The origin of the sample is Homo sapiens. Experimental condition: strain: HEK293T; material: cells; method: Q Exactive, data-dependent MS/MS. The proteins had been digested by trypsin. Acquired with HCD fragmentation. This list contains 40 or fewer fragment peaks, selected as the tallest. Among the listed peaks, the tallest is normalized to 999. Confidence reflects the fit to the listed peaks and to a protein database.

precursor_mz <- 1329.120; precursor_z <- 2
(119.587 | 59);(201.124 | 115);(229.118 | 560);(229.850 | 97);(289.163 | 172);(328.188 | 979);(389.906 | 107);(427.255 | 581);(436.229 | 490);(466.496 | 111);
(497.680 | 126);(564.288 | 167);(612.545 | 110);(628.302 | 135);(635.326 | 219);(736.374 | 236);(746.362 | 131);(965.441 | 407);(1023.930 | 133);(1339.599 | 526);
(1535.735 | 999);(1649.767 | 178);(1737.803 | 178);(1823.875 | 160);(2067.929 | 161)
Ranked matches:
  DLVVYENSSNPVC[Carbamidomethyl]TLNDTAQFNR picked at isotope +1: strong, 90%
Modified residues: carbamidomethylation on C13
Molecular formula: C112H174N32O41S
Calculated mass: 2655.2235 Da
Matched intensity: 79%
Cleavages seen: 12 of 22
Observed mass: 2656.225 Da (M+1 peak)
Order taken from the database: D1-L2, Y5-S9, P11-V12, C13-L15, N16-D17, N22-R23
Fragment annotation: a2 at 201.12 | b2 at 229.12 | y2 at 289.16 | b3 at 328.19 | b4 at 427.26 | y3 at 436.23 | y4 at 564.29 | y5 at 635.33 | y6 at 736.37 | y8 at 965.44 | y11 at 1339.60 | y13 at 1535.74 | y14 at 1649.77